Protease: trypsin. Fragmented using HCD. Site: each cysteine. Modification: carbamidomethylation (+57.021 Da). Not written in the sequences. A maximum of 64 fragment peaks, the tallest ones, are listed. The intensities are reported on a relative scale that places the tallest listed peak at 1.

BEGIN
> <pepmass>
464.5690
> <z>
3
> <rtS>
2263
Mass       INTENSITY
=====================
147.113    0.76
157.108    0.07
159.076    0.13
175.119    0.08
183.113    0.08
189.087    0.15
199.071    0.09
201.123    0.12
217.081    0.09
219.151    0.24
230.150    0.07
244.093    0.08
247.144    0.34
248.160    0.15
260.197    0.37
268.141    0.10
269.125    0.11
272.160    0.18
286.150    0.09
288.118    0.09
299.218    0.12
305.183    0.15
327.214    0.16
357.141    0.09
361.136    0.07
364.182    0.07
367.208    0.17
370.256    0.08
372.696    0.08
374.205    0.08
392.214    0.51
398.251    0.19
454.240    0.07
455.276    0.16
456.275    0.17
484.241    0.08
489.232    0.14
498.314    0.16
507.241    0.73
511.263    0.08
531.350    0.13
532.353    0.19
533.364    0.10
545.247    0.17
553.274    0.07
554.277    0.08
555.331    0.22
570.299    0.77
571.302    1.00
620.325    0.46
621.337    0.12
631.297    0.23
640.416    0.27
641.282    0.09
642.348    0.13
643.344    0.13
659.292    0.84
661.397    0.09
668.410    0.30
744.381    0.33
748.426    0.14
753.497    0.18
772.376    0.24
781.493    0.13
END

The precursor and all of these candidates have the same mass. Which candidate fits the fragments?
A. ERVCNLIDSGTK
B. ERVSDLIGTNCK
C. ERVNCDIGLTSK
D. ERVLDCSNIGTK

A

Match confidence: high, 99%
Peak identities: 147.113 y1; 230.150 y2-H2O; 248.160 y2; 268.141 b2-H2O; 269.125 b2-NH3; 286.150 b2; 305.183 y3; 361.136 DSGT internal; 367.208 y7++; 374.205 y4-H2O; 392.214 y4; 489.232 y5-H2O; 507.241 y5; 545.247 b4; 620.325 y6; 631.297 a5; 641.282 b5-H2O; 659.292 b5; 744.381 a6; 772.376 b6
Further peaks fit a co-eluting peptide: RAVAGDASESALLK [z=3] - 260.197 y2; 327.214 b3; 398.251 b4; 455.276 b5; 531.350 y5; 570.299 b6